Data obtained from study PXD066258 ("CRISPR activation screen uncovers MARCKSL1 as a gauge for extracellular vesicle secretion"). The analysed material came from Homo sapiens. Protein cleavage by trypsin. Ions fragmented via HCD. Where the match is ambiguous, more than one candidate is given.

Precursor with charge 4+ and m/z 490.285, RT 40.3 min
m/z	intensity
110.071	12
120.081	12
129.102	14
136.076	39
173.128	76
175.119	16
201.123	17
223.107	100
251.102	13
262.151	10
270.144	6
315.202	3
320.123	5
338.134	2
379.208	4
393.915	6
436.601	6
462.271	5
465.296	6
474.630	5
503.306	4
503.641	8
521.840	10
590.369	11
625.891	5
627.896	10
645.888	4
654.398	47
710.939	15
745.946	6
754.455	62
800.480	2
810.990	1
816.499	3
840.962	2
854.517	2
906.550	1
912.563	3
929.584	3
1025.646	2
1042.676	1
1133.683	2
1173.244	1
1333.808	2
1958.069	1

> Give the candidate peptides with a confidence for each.
1) SYSISIGAHLLTLLSARR - 0.99

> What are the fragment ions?
110.071 [imm H]; 136.076 [imm Y]; 173.128 [internal-SI-CO]; 175.119 [y1]; 201.123 [internal-SI]; 223.107 [a2]; 251.102 [b2]; 320.123 [b3-H2O]; 338.134 [b3]; 379.208 [internal-IGAH]; 393.915 [y10+++]; 436.601 [y12+++]; 465.296 [y8++]; 503.306 [y14+++]; 521.840 [y9++]; 590.369 [y10++]; 625.891 [y11++]; 645.888 [y12-NH3++]; 654.398 [y12++]; 710.939 [y13++]; 745.946 [y14-NH3++]; 754.455 [y14++]; 810.990 [y15++]; 816.499 [y7]; 854.517 [y16++]; 912.563 [y8-NH3]; 929.584 [y8]; 1025.646 [y9-NH3]; 1042.676 [y9]

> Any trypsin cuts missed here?
Number missed: 1, directly after R17.